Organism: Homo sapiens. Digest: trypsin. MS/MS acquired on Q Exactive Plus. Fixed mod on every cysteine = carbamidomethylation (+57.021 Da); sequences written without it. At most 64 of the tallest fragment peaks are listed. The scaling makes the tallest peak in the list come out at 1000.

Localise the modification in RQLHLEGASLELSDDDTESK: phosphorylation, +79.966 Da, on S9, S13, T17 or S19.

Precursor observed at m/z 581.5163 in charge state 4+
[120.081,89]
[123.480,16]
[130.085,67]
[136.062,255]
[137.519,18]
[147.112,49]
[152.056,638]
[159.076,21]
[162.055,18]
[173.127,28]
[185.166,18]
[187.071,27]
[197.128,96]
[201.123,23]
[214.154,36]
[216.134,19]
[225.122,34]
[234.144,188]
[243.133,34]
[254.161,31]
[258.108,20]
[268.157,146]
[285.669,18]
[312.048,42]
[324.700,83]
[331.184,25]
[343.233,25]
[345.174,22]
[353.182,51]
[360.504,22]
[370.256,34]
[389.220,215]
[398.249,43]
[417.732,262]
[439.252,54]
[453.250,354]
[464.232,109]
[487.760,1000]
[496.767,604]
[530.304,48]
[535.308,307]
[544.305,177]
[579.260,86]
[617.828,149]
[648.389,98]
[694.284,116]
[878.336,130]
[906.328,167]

Compatible with b9 2+ at 496.767 and b11 2+ at 617.828: S13. Not compatible: S9. Putting the modification on S13 matches y4 at 464.232, y5 at 579.260 and y6 at 694.284; putting it on T17 does not. For y2 at 234.144, y4 at 464.232 and y6 at 694.284, S13 gives a match and placement on S19 gives none. The modification is placed on S13, which gives RQLHLEGASLELS(ph)DDDTESK.

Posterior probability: 0.98
Identified fragments:
130.085	y1-NH3
147.112	y1
159.076	int. AS
173.127	int. SL-CO
187.071	int. EG
201.123	int. SL
216.134	y2-H2O
225.122	int. LE-H2O
234.144	y2
243.133	int. LE
258.108	int. EGA
268.157	b4 2+
324.700	b5 2+
345.174	y3-H2O
370.256	a3
389.220	b6 2+
398.249	b3
417.732	b7 2+
453.250	b8 2+
464.232	y4
487.760	b9-H2O 2+
496.767	b9 2+
535.308	b4
544.305	b10-H2O 2+
579.260	y5
617.828	b11 2+
648.389	b5
694.284	y6
878.336	y8-H3PO4